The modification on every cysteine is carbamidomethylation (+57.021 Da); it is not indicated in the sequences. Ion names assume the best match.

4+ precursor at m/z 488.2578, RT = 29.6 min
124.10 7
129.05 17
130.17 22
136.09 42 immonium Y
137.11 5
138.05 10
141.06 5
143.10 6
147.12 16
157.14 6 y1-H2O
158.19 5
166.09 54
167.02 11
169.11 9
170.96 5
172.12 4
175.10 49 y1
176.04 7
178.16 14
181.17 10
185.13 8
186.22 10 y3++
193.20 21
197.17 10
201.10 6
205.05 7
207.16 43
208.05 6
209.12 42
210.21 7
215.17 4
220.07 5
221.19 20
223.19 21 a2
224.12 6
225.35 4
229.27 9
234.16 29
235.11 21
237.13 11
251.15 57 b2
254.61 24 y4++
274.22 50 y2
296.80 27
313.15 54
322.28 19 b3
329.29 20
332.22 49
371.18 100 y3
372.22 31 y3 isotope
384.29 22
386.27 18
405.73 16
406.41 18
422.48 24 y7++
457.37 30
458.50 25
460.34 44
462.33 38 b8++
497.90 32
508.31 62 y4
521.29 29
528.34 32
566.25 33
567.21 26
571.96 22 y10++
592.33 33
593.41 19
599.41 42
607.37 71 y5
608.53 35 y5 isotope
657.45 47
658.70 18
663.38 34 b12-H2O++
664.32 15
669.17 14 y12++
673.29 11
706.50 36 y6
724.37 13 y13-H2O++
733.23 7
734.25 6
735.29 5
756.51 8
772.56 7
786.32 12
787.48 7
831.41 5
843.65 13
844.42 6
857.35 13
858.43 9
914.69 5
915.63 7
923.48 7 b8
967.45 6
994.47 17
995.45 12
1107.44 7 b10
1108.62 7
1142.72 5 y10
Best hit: IHAYEGHDLAHVVHPVR
Est. probability: 0.99
Modifications: none | Monoisotopic mass: 1949.0020 Da | Error: +0.0 ppm | Bond coverage: 12 of 16 | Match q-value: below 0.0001 | Source protein: Purine nucleoside phosphorylase (MSMEG_1701, A0QT39) | Position in protein: 85-101 | Species: Mycolicibacterium smegmatis | Stretches of unproven order: I1-H2, Y4-E5, G6-H7, L9-A10

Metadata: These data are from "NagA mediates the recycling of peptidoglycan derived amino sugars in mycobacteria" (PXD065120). Sample from Mycolicibacterium smegmatis. Whole-cell proteomics of Mycobacterium smegmatis wild type and a nagA deletion mutant grown in 7H9 medium to mid-exponential phase. The study asks how loss of the GlcNAc-6-P deacetylase NagA changes cell wall related protein abundance. Recorded for this sample: material: whole cells; medium: Middlebrook 7H9; time: mid-exponential phase (OD600 0.8); genotype: wild type. The peptides come from proteins digested with trypsin. Instrument: Orbitrap Fusion. The fragment scans are low resolution (about ±0.5 m/z).